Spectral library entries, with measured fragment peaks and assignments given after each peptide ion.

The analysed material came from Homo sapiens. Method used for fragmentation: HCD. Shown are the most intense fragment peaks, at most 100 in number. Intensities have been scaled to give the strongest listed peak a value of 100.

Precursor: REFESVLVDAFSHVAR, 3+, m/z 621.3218
1. {110.07, 8} = imm. H
2. {112.09, 2} = imm. R-NH3
3. {120.08, 12} = imm. F
4. {136.08, 6}
5. {141.10, 1}
6. {157.11, 2} = y1-H2O
7. {157.13, 2}
8. {158.09, 4} = y1-NH3
9. {159.11, 6} = SV-CO internal
10. {169.10, 2} = SV-H2O internal
11. {173.09, 2}
12. {173.13, 26}
13. {175.12, 18} = y1
14. {185.13, 2}
15. {185.16, 6} = VL-CO internal
16. {187.11, 5} = SV internal
17. {191.12, 2}
18. {199.18, 2}
19. {201.09, 4}
20. {201.12, 5}
21. {209.14, 2} = HV-CO internal
22. {213.16, 5} = VL internal
23. {215.10, 7} = VD internal
24. {225.10, 7} = SH internal
25. {232.14, 5}
26. {237.13, 4} = HV internal
27. {241.65, 12} = y4++
28. {245.08, 2}
29. {246.16, 10} = y2
30. {247.11, 2}
31. {256.13, 5}
32. {276.16, 2} = y5-H2O++
33. {285.16, 9} = y5++
34. {286.15, 2}
35. {312.13, 2}
36. {316.14, 4} = b5-H2O++
37. {324.17, 5} = SHV internal
38. {324.66, 1}
39. {328.19, 7} = LVD internal
40. {329.16, 2}
41. {345.22, 15} = y3
42. {346.18, 6}
43. {346.22, 1}
44. {358.69, 7} = y6++
45. {360.69, 2}
46. {365.68, 10} = b6-H2O++
47. {367.05, 2}
48. {372.17, 2} = FSH internal
49. {374.68, 2} = b6++
50. {394.21, 8} = y7++
51. {422.22, 1} = b7-H2O++
52. {431.23, 9} = b7++
53. {433.22, 2} = b3
54. {451.73, 5} = y8++
55. {480.13, 1}
56. {480.76, 2} = b8++
57. {482.28, 23} = y4
58. {492.22, 1}
59. {501.26, 2} = y9++
60. {509.25, 28}
61. {542.27, 2}
62. {551.30, 2} = y5-H2O
63. {562.26, 11} = b4
64. {569.31, 51} = y5
65. {615.33, 1}
66. {631.28, 22} = b5-H2O
67. {638.29, 19}
68. {649.29, 33} = b5
69. {651.30, 1}
70. {654.35, 5}
71. {657.30, 6}
72. {709.32, 35}
73. {716.38, 43} = y6
74. {718.37, 7}
75. {720.37, 32} = a6
76. {730.35, 6} = b6-H2O
77. {731.35, 2}
78. {747.38, 2}
79. {748.36, 100} = b6
80. {787.42, 40} = y7
81. {793.22, 2}
82. {811.23, 2}
83. {822.41, 11}
84. {833.45, 17} = a7
85. {844.42, 4} = b15++
86. {861.44, 72} = b7
87. {884.43, 2} = y8-H2O
88. {885.43, 5} = y8-NH3
89. {902.45, 71} = y8
90. {907.31, 2}
91. {908.30, 2}
92. {932.52, 4} = a8
93. {960.51, 5} = b8
94. {983.52, 2}
95. {1001.52, 25} = y9
96. {1075.54, 19} = b9
97. {1076.55, 12}
98. {1114.60, 7} = y10
99. {1146.57, 10} = b10
100. {1362.66, 2} = b12-H2O
Confidence in the match: 99%

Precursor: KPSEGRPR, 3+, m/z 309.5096
1. {112.09, 2} = imm. R-NH3
2. {116.07, 1}
3. {129.10, 8}
4. {157.10, 5} = b3++
5. {157.11, 1} = y1-H2O
6. {167.08, 1} = PS-H2O internal
7. {175.12, 7} = y1
8. {185.09, 5} = PS internal
9. {213.99, 22}
10. {230.01, 12}
11. {232.00, 1}
12. {242.00, 1}
13. {243.15, 27} = y4++
14. {256.00, 3}
15. {266.00, 1}
16. {266.81, 3} = y7+++
17. {266.98, 62}
18. {272.02, 2}
19. {272.17, 9} = y2
20. {274.01, 4}
21. {284.01, 29}
22. {296.12, 2} = PSE-H2O internal
23. {303.84, 3} = precursor-NH3+++
24. {307.67, 1} = y5++
25. {314.13, 1} = PSE internal
26. {329.19, 1}
27. {342.18, 2} = y6-H2O++
28. {351.19, 12} = y6++
29. {356.18, 3}
30. {390.71, 8} = y7-H2O++
31. {391.20, 8} = y7-NH3++
32. {399.71, 100} = y7++
33. {413.71, 1}
34. {468.27, 6} = y4-NH3
35. {485.29, 5} = y4
36. {527.26, 3} = PSEGR internal
37. {545.26, 4}
38. {554.30, 1}
39. {597.31, 4} = y5-NH3
40. {614.34, 3} = y5
41. {624.31, 3} = PSEGRP internal
42. {641.33, 3}
43. {642.32, 6}
44. {659.35, 1}
45. {683.35, 3} = y6-H2O
46. {684.34, 12} = y6-NH3
47. {701.37, 10} = y6
48. {711.35, 1}
Confidence in the match: 99%

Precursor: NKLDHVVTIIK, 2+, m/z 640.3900
1. {101.07, 13}
2. {110.07, 18} = imm. H
3. {129.10, 100} = y1-H2O
4. {130.09, 28} = y1-NH3
5. {147.11, 76} = y1
6. {171.15, 23} = VV-CO internal
7. {175.12, 9}
8. {184.11, 16}
9. {187.14, 4} = TI-CO internal
10. {197.13, 10} = TI-H2O internal
11. {197.16, 4}
12. {198.12, 12}
13. {199.14, 14} = VV internal
14. {209.09, 35}
15. {215.14, 4} = TI internal
16. {216.10, 6}
17. {223.16, 8}
18. {225.13, 6} = b2-H2O
19. {226.12, 47} = b2-NH3
20. {242.19, 8} = y2-H2O
21. {243.15, 36} = b2
22. {251.15, 6}
23. {252.17, 4}
24. {260.20, 51} = y2
25. {270.18, 6}
26. {315.17, 5}
27. {321.19, 5}
28. {338.22, 13} = b3-H2O
29. {339.20, 9} = b3-NH3
30. {352.16, 5} = DHV internal
31. {353.18, 23}
32. {354.19, 5} = b6++
33. {356.23, 30} = b3
34. {366.18, 5} = LDH internal
35. {373.28, 8} = y3
36. {403.73, 8} = b7++
37. {424.22, 8}
38. {436.73, 5}
39. {445.25, 25} = b8-H2O++
40. {451.23, 6} = DHVV internal
41. {454.25, 27} = b8++
42. {461.22, 4}
43. {465.25, 6} = LDHV internal
44. {471.26, 13} = b4
45. {474.33, 22} = y4
46. {496.80, 9}
47. {501.79, 15} = b9-H2O++
48. {510.80, 15} = b9++
49. {519.32, 9} = y9++
50. {534.27, 5}
51. {550.34, 4}
52. {552.28, 4}
53. {560.61, 7}
54. {564.32, 8}
55. {568.30, 5}
56. {573.40, 16} = y5
57. {574.28, 7}
58. {580.32, 4} = a5
59. {583.37, 18} = y10++
60. {588.36, 11}
61. {608.32, 10} = b5
62. {612.42, 10}
63. {623.37, 6}
64. {631.39, 6} = precursor-H2O++
65. {631.88, 33} = precursor-NH3++
66. {636.31, 4}
67. {637.32, 6}
68. {642.81, 11}
69. {647.35, 15}
70. {665.37, 11}
71. {672.46, 12} = y6
72. {678.33, 8}
73. {705.35, 6}
74. {707.38, 12} = b6
75. {713.85, 12}
76. {749.36, 13}
77. {760.43, 9}
78. {764.37, 5}
79. {765.37, 9}
80. {778.45, 14}
81. {784.88, 15}
82. {806.45, 15} = b7
83. {809.53, 23} = y7
84. {889.49, 9} = b8-H2O
85. {891.53, 7}
86. {907.50, 14} = b8
87. {921.48, 5}
88. {924.55, 47} = y8
89. {961.47, 6}
90. {978.48, 7}
91. {979.48, 7}
92. {1002.57, 16} = b9-H2O
93. {1019.62, 4} = y9-H2O
94. {1020.58, 36} = b9
95. {1031.52, 8}
96. {1037.64, 47} = y9
97. {1079.53, 19}
98. {1116.64, 6} = b10-NH3
99. {1133.66, 15} = b10
100. {1147.54, 6}
Confidence in the match: 99%